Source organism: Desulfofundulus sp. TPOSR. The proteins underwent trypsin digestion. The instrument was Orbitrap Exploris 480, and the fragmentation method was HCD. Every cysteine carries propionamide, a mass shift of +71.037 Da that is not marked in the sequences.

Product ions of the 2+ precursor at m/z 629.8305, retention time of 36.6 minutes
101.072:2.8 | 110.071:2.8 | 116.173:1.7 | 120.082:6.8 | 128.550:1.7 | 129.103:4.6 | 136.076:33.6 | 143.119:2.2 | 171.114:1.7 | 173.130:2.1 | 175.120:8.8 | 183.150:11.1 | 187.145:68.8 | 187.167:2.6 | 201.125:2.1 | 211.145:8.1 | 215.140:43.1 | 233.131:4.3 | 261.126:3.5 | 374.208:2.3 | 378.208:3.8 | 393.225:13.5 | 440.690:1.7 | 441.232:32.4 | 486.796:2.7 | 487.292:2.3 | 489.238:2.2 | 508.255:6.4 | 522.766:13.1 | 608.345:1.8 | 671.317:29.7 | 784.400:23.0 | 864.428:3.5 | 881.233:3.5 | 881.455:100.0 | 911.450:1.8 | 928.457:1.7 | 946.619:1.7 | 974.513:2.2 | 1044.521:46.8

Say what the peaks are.
175.120 y1 +R
393.225 y3 +FA
508.255 y4 +D
671.317 y5 +Y
784.400 y6 +L
881.455 y7 +P
441.232 y7^2
1044.521 y8 +Y
522.766 y8^2
215.140 b2 +TI
378.208 b3 +Y
864.428 y7-17
187.145 a2
183.150 internal PL-28
211.145 internal PL
233.131 internal YP-28
261.126 internal YP
374.208 internal IYP
487.292 internal IYPL
489.238 internal PLYD
120.082 imm(F)
136.076 imm(Y)

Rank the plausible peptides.
1. TIYPLYDFAR	99%

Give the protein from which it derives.
ABC transporter substrate-binding protein (GFC01_12765, A0A6N7ISS7, Desulfofundulus thermobenzoicus), residues 40 to 49 (shared; other genes: 1).

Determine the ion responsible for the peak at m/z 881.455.
m/z 881.455 is due to y7, that is, the last 7 residues (PLYDFAR), charge 1+.

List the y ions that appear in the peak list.
y1, y3, y4, y5, y6, y7 and y8.